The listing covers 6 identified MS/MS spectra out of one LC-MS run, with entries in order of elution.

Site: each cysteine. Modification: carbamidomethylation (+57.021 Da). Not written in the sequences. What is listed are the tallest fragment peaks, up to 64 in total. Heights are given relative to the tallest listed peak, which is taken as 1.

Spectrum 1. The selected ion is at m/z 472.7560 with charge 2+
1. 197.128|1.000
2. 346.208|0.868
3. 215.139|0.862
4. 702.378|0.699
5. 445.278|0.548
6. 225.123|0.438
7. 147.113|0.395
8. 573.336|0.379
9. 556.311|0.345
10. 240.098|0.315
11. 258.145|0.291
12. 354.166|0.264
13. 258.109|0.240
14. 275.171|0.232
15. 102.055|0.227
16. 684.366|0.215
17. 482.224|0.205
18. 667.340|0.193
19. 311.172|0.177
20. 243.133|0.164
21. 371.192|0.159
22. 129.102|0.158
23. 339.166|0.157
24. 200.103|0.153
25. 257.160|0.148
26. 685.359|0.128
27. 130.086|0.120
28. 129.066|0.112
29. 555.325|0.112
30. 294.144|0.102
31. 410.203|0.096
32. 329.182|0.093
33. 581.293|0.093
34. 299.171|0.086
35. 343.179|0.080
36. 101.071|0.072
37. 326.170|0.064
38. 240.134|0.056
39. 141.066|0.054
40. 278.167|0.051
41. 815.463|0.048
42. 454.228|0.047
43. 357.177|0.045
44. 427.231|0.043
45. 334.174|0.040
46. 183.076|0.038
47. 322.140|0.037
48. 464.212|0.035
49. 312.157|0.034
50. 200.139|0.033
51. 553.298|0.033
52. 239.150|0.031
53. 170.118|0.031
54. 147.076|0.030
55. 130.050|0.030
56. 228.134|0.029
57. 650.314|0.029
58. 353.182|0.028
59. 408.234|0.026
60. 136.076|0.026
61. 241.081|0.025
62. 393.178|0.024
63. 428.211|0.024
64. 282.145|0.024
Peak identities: 101.071 -> imm. Q, 102.055 -> a(1), 129.102 -> y(1)-H2O, 130.086 -> y(1)-NH3, 147.113 -> y(1), 200.103 -> internal-AQ, 200.139 -> internal-QV-CO, 215.139 -> a(2), 225.123 -> b(2)-H2O, 228.134 -> internal-QV, 240.098 -> internal-EQ-H2O, 243.133 -> b(2), 257.160 -> y(2)-H2O, 258.109 -> internal-EQ, 258.145 -> y(2)-NH3, 275.171 -> y(2), 299.171 -> internal-QVA, 329.182 -> y(3)-NH3, 339.166 -> internal-EQV-H2O, 343.179 -> y(6)-NH3++, 346.208 -> y(3), 353.182 -> internal-LEQ-H2O, 354.166 -> b(3)-H2O, 357.177 -> internal-EQV, 371.192 -> internal-LEQ, 408.234 -> y(7)++, 427.231 -> internal-QVAQ, 428.211 -> internal-EQVA, 445.278 -> y(4), 482.224 -> b(4)-H2O, 556.311 -> y(5)-NH3, 573.336 -> y(5), 581.293 -> b(5)-H2O, 684.366 -> y(6)-H2O, 702.378 -> y(6), 815.463 -> y(7)
Sequence: ELEQVAQK (near certain)

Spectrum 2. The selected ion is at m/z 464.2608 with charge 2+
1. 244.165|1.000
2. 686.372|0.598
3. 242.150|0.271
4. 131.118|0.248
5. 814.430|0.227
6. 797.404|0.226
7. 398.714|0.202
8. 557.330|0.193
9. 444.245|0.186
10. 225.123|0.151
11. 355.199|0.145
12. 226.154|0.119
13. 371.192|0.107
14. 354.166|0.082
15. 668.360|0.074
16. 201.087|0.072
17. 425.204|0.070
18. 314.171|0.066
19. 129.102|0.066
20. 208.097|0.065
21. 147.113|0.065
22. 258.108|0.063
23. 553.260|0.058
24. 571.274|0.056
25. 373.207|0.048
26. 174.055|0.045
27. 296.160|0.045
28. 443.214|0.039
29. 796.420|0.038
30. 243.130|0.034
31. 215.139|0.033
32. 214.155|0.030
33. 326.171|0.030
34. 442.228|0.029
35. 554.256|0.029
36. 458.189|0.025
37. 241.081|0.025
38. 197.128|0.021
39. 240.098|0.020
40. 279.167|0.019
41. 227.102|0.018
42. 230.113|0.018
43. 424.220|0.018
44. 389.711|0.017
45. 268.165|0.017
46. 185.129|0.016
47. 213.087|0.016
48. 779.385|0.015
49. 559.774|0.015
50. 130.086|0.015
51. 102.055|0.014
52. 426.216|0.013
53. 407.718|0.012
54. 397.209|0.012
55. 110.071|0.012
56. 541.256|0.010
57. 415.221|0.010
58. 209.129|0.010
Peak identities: 102.055 -> imm. E, 129.102 -> y(1)-H2O, 130.086 -> y(1)-NH3, 147.113 -> y(1), 185.129 -> internal-IA, 201.087 -> internal-AE, 214.155 -> a(2), 225.123 -> b(2)-NH3, 226.154 -> y(2)-H2O, 227.102 -> internal-EP, 230.113 -> internal-QE-CO, 240.098 -> internal-QE-H2O, 242.150 -> b(2), 244.165 -> y(2), 258.108 -> internal-QE, 279.167 -> y(5)++, 296.160 -> internal-EIA-H2O, 314.171 -> internal-EIA, 354.166 -> b(3)-NH3, 355.199 -> y(3)-H2O, 371.192 -> b(3), 373.207 -> y(3), 398.714 -> y(7)-H2O++, 407.718 -> y(7)++, 442.228 -> internal-QEIA, 443.214 -> internal-EIAE, 444.245 -> y(4), 557.330 -> y(5), 668.360 -> y(6)-H2O, 686.372 -> y(6), 796.420 -> y(7)-H2O, 797.404 -> y(7)-NH3, 814.430 -> y(7)
Sequence: IQEIAEPK (near certain)

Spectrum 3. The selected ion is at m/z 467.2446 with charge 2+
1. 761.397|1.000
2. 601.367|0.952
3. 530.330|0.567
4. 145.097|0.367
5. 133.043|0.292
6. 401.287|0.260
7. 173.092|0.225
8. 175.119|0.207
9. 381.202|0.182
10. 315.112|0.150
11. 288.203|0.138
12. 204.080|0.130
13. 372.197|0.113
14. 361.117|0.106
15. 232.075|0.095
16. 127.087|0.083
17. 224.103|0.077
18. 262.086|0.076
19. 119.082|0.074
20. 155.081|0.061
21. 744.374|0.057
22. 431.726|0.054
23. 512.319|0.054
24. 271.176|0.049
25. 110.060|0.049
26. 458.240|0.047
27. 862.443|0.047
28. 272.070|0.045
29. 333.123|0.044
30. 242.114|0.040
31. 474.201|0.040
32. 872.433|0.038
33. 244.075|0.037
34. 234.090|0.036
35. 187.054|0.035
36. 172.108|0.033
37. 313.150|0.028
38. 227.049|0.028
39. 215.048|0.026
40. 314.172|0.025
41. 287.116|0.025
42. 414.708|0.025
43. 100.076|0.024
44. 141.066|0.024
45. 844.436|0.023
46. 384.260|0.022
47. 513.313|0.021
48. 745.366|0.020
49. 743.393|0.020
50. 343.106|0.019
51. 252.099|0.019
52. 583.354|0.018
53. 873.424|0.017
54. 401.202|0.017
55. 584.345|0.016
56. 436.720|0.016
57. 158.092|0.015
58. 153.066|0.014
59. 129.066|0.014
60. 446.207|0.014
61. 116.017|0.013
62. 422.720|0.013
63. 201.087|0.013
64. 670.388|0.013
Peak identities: 133.043 -> imm. C(cam), 145.097 -> a(2), 155.081 -> b(2)-H2O, 158.092 -> y(1)-NH3, 173.092 -> b(2), 175.119 -> y(1), 201.087 -> internal-AE, 204.080 -> internal-CA-CO, 232.075 -> internal-CA, 234.090 -> internal-TC-CO, 244.075 -> internal-TC-H2O, 262.086 -> internal-TC, 271.176 -> y(2)-NH3, 288.203 -> y(2), 314.172 -> internal-AEI, 315.112 -> b(3)-H2O, 333.123 -> b(3), 343.106 -> internal-CAE-H2O, 361.117 -> internal-CAE, 372.197 -> y(6)-H2O++, 381.202 -> y(6)++, 384.260 -> y(3)-NH3, 401.287 -> y(3), 422.720 -> y(7)-H2O++, 431.726 -> y(7)++, 458.240 -> precursor-H2O++, 474.201 -> internal-CAEI, 512.319 -> y(4)-H2O, 530.330 -> y(4), 583.354 -> y(5)-H2O, 584.345 -> y(5)-NH3, 601.367 -> y(5), 743.393 -> y(6)-H2O, 744.374 -> y(6)-NH3, 761.397 -> y(6), 844.436 -> y(7)-H2O, 862.443 -> y(7)
Sequence: ATCAEILR (near certain)

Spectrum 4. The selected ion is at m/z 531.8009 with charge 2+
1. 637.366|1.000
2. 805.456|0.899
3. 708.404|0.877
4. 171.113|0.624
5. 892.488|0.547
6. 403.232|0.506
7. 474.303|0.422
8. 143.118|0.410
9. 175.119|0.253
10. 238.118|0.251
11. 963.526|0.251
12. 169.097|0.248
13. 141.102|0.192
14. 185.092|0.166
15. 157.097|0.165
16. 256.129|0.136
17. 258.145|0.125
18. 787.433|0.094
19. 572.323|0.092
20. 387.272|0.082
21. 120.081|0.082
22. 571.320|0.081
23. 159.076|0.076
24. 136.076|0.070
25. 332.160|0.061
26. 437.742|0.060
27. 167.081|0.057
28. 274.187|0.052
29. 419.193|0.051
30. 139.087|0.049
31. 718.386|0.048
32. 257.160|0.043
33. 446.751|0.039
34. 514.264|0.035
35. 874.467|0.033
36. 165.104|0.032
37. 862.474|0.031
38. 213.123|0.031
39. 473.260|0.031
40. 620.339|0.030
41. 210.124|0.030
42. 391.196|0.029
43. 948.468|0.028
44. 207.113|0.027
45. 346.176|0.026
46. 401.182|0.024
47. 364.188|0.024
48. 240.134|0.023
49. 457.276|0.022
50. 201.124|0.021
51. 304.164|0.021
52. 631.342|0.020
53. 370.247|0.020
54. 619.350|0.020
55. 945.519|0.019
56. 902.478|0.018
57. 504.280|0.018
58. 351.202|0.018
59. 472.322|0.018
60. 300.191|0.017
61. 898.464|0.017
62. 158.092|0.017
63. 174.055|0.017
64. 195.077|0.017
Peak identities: 136.076 -> imm. Y, 141.102 -> internal-PA-CO, 143.118 -> a(2), 157.097 -> internal-SP-CO, 158.092 -> y(1)-NH3, 159.076 -> internal-AS, 167.081 -> internal-SP-H2O, 169.097 -> internal-PA, 171.113 -> b(2), 175.119 -> y(1), 185.092 -> internal-SP, 201.124 -> internal-SL, 238.118 -> internal-ASP-H2O, 240.134 -> b(3)-H2O, 256.129 -> internal-ASP, 257.160 -> y(2)-NH3, 258.145 -> b(3), 274.187 -> y(2), 300.191 -> internal-SLV, 332.160 -> internal-PAY, 346.176 -> internal-YSL-H2O, 364.188 -> internal-YSL, 370.247 -> y(3)-NH3, 387.272 -> y(3), 403.232 -> y(7)++, 419.193 -> internal-SPAY, 437.742 -> y(8)-H2O++, 446.751 -> y(8)++, 457.276 -> y(4)-NH3, 473.260 -> y(9)-H2O++, 474.303 -> y(4), 619.350 -> y(5)-H2O, 620.339 -> y(5)-NH3, 631.342 -> internal-PAYSLV, 637.366 -> y(5), 708.404 -> y(6), 805.456 -> y(7), 892.488 -> y(8), 945.519 -> y(9)-H2O, 963.526 -> y(9)
Sequence: VASPAYSLVR (near certain)

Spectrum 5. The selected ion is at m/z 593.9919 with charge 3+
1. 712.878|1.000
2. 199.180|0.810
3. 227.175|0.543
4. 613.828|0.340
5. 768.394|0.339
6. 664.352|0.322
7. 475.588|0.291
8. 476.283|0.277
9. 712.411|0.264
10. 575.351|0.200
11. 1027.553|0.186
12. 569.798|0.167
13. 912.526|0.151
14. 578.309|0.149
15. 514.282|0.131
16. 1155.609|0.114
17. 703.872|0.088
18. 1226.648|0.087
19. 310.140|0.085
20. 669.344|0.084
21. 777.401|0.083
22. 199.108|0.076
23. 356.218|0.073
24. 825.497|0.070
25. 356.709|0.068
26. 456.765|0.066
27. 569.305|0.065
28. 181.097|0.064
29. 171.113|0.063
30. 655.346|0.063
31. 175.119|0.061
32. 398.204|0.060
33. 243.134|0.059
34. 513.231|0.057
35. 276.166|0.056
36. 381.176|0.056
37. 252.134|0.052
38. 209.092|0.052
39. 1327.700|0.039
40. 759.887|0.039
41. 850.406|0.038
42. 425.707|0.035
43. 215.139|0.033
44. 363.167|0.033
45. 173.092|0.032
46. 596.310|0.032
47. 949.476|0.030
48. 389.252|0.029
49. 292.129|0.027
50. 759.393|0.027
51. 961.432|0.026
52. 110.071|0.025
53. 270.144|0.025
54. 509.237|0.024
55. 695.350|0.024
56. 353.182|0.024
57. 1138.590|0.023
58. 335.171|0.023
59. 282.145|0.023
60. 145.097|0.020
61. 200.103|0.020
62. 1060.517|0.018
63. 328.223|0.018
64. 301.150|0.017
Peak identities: 110.071 -> imm. H, 145.097 -> internal-TA-CO, 171.113 -> internal-PT-CO, 173.092 -> internal-TA, 175.119 -> y(1), 181.097 -> internal-PT-H2O, 199.108 -> internal-PT, 199.180 -> a(2), 200.103 -> internal-AQ, 215.139 -> internal-IT, 227.175 -> b(2), 243.134 -> internal-LE, 252.134 -> internal-PTA-H2O, 270.144 -> internal-PTA, 276.166 -> y(2), 301.150 -> internal-TAQ, 328.223 -> a(3), 356.218 -> b(3), 356.709 -> y(6)++, 389.252 -> y(3), 398.204 -> internal-PTAQ, 456.765 -> y(8)++, 475.588 -> y(13)+++, 476.283 -> y(4), 513.231 -> internal-PTAQD, 514.282 -> y(9)++, 569.305 -> y(10)-H2O++, 569.798 -> y(10)-NH3++, 575.351 -> y(5), 578.309 -> y(10)++, 613.828 -> y(11)++, 655.346 -> y(12)-H2O++, 664.352 -> y(12)++, 703.872 -> y(13)-H2O++, 712.411 -> y(6), 712.878 -> y(13)++, 768.394 -> y(14)-H2O++, 777.401 -> y(14)++, 825.497 -> y(7), 912.526 -> y(8), 1027.553 -> y(9), 1138.590 -> y(10)-NH3, 1155.609 -> y(10), 1226.648 -> y(11), 1327.700 -> y(12)
Sequence: LLEPTAQDSLHVSITR (near certain)

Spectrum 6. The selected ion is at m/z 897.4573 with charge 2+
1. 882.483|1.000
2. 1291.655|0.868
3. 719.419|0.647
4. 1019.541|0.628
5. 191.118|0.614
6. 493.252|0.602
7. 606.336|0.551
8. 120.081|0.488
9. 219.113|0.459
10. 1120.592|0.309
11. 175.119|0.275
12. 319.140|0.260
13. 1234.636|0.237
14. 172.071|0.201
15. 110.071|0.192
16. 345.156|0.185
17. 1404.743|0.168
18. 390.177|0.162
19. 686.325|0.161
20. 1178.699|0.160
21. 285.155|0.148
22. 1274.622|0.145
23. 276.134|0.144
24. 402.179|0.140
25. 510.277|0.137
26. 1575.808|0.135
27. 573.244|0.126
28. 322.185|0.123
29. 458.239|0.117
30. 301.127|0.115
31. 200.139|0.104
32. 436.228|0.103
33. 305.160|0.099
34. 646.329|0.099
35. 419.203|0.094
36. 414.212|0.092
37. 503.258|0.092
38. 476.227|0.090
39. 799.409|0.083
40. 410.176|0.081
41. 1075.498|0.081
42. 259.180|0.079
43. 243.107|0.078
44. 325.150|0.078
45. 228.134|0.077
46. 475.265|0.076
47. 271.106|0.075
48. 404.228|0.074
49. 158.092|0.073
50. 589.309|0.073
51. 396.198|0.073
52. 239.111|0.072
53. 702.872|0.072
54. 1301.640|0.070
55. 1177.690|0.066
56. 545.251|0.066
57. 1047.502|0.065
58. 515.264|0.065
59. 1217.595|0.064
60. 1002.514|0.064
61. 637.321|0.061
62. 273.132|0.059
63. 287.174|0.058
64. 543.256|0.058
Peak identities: 110.071 -> imm. H, 120.081 -> imm. F, 158.092 -> y(1)-NH3, 172.071 -> internal-GN, 175.119 -> y(1), 191.118 -> a(2), 200.139 -> internal-NL-CO, 219.113 -> b(2), 228.134 -> internal-NL, 276.134 -> b(3), 285.155 -> internal-GNL, 301.127 -> internal-HY, 305.160 -> y(2)-NH3, 319.140 -> internal-FGN, 322.185 -> y(2), 390.177 -> b(4), 402.179 -> internal-THY, 410.176 -> internal-GNTH, 414.212 -> internal-HYL, 419.203 -> y(3)-NH3, 436.228 -> y(3), 475.265 -> a(5), 476.227 -> y(4)-NH3, 493.252 -> y(4), 503.258 -> b(5), 510.277 -> y(8)++, 515.264 -> internal-THYL, 543.256 -> b(6)-NH3, 589.309 -> y(5)-NH3, 606.336 -> y(5), 637.321 -> y(11)-H2O++, 646.329 -> y(11)++, 702.872 -> y(12)++, 719.419 -> y(6), 882.483 -> y(7), 1002.514 -> y(8)-NH3, 1019.541 -> y(8), 1047.502 -> a(10), 1075.498 -> b(10), 1120.592 -> y(9), 1217.595 -> y(10)-NH3, 1234.636 -> y(10), 1274.622 -> y(11)-NH3, 1291.655 -> y(11), 1404.743 -> y(12), 1575.808 -> y(14)
Sequence: AFGNLGNTHYLLGNFR (near certain)

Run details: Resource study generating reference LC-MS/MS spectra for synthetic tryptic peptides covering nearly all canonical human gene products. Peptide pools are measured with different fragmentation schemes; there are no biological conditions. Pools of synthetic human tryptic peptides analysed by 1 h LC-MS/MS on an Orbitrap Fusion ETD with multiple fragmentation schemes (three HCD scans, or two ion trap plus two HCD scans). Sample conditions: run type: standard. The data were collected using HCD fragmentation. The peptides are synthetic standards.